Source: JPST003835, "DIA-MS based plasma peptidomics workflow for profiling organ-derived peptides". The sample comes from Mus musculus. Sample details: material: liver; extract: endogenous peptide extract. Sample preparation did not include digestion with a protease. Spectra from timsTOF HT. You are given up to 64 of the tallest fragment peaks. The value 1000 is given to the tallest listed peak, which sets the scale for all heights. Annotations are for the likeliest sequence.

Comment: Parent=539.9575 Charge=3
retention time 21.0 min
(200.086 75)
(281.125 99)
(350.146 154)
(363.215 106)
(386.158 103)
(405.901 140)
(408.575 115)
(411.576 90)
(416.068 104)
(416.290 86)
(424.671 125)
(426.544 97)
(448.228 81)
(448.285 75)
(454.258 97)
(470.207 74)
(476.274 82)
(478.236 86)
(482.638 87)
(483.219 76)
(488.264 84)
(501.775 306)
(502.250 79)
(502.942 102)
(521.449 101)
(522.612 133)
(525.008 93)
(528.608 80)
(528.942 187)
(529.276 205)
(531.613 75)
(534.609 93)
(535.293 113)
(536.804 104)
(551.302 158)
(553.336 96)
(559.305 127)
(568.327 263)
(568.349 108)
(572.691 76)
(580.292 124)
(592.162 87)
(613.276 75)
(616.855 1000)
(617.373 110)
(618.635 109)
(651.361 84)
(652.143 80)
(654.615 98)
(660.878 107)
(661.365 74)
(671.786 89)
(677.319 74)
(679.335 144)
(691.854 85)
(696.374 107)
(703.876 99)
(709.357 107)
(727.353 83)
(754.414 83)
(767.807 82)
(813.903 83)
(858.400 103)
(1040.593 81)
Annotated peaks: y4 at 416.290 | y5 +H at 553.336 | y7++ +TA at 363.215 | y11++ at 568.327 | y12++ +P at 616.855 | y14++ +SS at 703.876 | b4 at 386.158 | b5 +P at 483.219 | b7 +PV at 679.335 | y13-H2O++ at 651.361 | b3-H2O at 281.125
Best match: NPSSPPVVDTAHGKVL
Estimated confidence: 90%
PTMs: none
Calculated mass: 1616.8522 Da
Error: -1.0 ppm
Bonds covered: 7 of 15
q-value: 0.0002
Neutral mass: 1616.851 Da